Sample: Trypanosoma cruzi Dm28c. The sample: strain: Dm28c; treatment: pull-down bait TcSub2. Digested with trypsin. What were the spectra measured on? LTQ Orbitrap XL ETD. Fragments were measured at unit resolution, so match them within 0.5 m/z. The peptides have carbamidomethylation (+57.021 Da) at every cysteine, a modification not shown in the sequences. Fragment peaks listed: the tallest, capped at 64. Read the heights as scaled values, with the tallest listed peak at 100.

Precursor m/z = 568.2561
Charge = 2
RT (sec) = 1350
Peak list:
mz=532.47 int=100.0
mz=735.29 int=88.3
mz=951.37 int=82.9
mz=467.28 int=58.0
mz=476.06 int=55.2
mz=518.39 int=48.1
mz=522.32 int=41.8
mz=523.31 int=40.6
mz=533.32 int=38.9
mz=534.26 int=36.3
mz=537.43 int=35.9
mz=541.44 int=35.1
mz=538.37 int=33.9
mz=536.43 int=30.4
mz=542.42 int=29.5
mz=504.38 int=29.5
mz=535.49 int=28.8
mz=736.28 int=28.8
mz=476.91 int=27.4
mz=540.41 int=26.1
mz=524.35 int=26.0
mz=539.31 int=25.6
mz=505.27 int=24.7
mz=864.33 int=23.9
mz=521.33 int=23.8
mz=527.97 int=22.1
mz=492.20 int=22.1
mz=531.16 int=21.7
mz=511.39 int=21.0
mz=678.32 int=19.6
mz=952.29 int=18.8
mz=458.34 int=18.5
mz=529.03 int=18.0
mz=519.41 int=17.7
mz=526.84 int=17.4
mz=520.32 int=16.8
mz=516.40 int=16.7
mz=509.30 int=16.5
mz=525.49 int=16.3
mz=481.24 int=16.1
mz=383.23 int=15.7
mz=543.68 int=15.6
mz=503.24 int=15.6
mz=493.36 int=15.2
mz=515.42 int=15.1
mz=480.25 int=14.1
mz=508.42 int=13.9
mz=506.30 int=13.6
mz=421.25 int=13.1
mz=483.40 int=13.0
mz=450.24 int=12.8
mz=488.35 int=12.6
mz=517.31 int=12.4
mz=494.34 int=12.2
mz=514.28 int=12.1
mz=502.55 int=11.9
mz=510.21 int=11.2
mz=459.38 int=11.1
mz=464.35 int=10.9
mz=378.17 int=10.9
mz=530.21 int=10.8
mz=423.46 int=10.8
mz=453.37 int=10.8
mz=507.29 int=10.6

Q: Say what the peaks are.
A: 378.17: y3; 383.23: b4-H2O; 458.34: b5; 476.06: y9++; 492.20: y4; 678.32: y6; 735.29: y7; 736.28: y7 isotope; 864.33: y8; 951.37: y9; 952.29: y9 isotope

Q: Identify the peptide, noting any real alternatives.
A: LASEGDANACK, 0.99

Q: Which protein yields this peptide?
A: Glucokinase (TCDM_06590, V5BBU8), residues 267 to 277.